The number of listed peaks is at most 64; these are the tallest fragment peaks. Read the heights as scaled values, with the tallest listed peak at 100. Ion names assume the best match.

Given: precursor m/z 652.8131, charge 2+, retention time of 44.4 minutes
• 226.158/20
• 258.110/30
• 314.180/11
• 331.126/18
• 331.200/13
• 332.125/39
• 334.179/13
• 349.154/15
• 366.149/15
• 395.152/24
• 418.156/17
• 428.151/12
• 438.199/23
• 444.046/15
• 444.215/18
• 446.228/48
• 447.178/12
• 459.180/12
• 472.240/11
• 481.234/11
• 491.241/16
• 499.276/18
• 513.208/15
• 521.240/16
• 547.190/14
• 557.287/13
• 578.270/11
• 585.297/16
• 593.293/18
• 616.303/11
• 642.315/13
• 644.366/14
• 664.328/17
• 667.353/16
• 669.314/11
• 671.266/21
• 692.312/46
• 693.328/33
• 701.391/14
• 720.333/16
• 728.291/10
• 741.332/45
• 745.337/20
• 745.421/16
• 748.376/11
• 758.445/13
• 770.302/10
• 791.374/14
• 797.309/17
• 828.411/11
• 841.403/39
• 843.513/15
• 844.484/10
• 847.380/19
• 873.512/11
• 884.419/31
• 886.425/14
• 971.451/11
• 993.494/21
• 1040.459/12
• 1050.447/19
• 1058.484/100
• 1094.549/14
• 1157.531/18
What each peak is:
331.200  y3 +SPK
446.228  y4 +D
593.293  y5 +F
664.328  y6 +A
884.419  y8 +GY
971.451  y9 +S
1058.484  y10 +S
1157.531  y11 +V
334.179  b3 +FVS
226.158  y2-18
1040.459  y10-18
521.240  y10-17^2
841.403  b8-18
Peptide call: FVSSGYAFDSPK
P(correct): 99%
Modifications: none | Calculated monoisotopic mass: 1303.6085 Da | Mass error: +2.4 ppm | Intensity explained: 29% | Bond coverage: 8 of 11 | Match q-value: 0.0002 | Order taken from the database: G5-Y6, S10-K12

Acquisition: Digestion of the proteins employed trypsin. Recorded on timsTOF Pro.